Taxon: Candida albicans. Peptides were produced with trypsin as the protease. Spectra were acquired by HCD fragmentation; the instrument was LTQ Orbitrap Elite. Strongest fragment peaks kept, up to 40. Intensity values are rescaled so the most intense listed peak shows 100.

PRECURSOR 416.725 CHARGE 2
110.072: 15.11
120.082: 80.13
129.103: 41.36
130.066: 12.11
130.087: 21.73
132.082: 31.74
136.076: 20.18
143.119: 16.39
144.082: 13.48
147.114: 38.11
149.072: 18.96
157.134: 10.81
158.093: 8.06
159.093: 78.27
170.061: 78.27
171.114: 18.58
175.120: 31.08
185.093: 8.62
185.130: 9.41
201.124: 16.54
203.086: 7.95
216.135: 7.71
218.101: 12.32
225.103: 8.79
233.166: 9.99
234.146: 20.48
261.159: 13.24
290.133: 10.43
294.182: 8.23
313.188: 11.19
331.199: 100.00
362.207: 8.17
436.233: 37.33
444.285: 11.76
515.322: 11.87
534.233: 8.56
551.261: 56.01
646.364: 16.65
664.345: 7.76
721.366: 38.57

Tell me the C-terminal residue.
K, lysine.

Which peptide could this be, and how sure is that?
{"WMALPSK": "high, 99%"}

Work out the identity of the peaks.
129.103 = y1-H2O, 130.087 = y1-NH3, 147.114 = y1, 159.093 = imm(W), 216.135 = y2-H2O, 234.146 = y2, 290.133 = a2, 313.188 = y3-H2O, 331.199 = y3, 444.285 = y4, 515.322 = y5, 646.364 = y6

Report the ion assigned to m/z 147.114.
That's y1 at m/z 147.114, in other words the last residue (K), charge 1+.

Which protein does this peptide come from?
Uncharacterized protein (CAALFM_C207910CA, A0A1D8PI02), residues 7 to 13.

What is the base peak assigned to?
Assignment for m/z 331.199: y3, i.e. the last 3 residues (PSK), charge 1+.